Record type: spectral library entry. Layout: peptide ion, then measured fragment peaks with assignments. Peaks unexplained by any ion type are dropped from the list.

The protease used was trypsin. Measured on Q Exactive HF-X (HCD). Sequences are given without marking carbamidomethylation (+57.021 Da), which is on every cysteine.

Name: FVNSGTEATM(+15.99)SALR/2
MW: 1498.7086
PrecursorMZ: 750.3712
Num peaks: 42
120.0828 62 Imm-F
174.0903 8 NS-CO internal
175.1214 15 y1
184.0739 3 NS-H2O internal
202.0854 18 NS internal
214.1230 5 VN internal
219.1524 100 a2
247.1476 48 b2
259.1075 5 NSG internal
288.2068 6 y2
359.2448 3 y3
360.1581 5 NSGT internal
361.1930 21 b3
420.2296 3 a4
446.2812 11 y4
448.2245 6 b4
487.2391 3 b5-H2O
517.7577 5 y10-H2O 2+
561.2751 7 y11-H2O 2+
570.2754 4 y11 2+
593.3139 10 y5
618.2977 15 y12-H2O 2+
627.3018 5 y12 2+
694.3653 22 y6
701.4075 9 y7-CH4SO
741.3651 5 prec-H2O 2+
741.8717 5 prec-H2O 2+ iso1
765.4038 31 y7
830.4493 9 y8-CH4SO
894.4455 29 y8
931.4986 8 y9-CH4SO
988.5210 16 y10-CH4SO
995.4970 20 y9
1034.5114 4 y10-H2O
1052.5188 32 y10
1075.5531 12 y11-CH4SO
1121.5490 5 y11-H2O
1139.5513 29 y11
1189.5956 14 y12-CH4SO
1235.5842 7 y12-H2O
1236.5743 10 y12-NH3
1253.5961 34 y12
ID confidence: high, 99%

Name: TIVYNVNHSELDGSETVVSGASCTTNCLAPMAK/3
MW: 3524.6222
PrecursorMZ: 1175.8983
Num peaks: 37
129.1042 3 y1-H2O
147.1149 5 y1
187.1469 7 a2
201.1263 2 y2-NH3
215.1423 8 b2
218.1531 13 y2
229.1031 3 PM internal
314.2122 5 b3
349.1946 4 y3
428.2412 2 y4-H2O
446.2496 100 y4
517.2877 19 y5
630.3729 3 y6
756.3669 2 b14-H2O 2+
790.4058 5 y7
820.8981 5 b15-H2O 2+
829.8975 3 b15 2+
871.4184 19 b16-H2O 2+
880.4187 7 b16 2+
904.4523 5 y8
920.9550 7 b17-H2O 2+
1005.4979 6 y9
1028.5283 4 b9
1106.5538 8 y10
1157.5740 6 b10
1266.5820 9 y11
1270.6593 6 b11
1353.6189 13 y12
1385.6931 6 b12
1424.6544 5 y13
1442.7141 3 b13
1481.6807 10 y14
1568.7059 12 y15
1658.7931 3 b15
1667.7769 6 y16
1858.9174 3 b17
1957.9810 2 b18
ID confidence: high, 99%